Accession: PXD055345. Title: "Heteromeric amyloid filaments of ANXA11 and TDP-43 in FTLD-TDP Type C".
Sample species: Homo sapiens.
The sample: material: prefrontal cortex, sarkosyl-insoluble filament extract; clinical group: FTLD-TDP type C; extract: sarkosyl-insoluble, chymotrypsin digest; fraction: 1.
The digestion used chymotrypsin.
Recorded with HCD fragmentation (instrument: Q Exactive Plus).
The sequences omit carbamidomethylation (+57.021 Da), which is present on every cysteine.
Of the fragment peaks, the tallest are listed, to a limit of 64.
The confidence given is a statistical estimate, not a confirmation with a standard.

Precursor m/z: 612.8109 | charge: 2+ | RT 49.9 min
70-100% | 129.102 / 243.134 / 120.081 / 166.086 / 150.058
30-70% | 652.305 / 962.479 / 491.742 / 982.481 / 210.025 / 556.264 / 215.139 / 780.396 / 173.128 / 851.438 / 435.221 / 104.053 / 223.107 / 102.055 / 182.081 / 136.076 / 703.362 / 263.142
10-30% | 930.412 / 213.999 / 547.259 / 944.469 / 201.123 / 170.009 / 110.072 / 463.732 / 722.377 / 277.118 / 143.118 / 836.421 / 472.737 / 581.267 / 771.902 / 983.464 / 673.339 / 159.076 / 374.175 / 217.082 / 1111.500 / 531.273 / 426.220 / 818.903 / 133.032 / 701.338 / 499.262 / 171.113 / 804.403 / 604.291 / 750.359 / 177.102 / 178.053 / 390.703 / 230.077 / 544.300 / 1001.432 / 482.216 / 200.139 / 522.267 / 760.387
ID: TGTKDTVTTGLM
How sure: firm, 99%
Chemical formula: C50H89N13O20S | Matched intensity: 18% | Bond coverage: 7 of 11 | Protein: Perilipin-4 (PLIN4, Q96Q06) | Position in protein: 694-705 | Protein's organism: Homo sapiens | Precursor neutral mass: 1223.607 Da | Order not shown by the fragments: T1-G2, T3-D5, T9-G10
Explained peaks:
ion	m/z
y1	150.058
y2	263.142
y7	722.377
b2	159.076
b6	604.291
b7	703.362
b8	804.403
b10	962.479
b10-H2O	944.469
b10-H2O 2+	472.737
imm M	104.053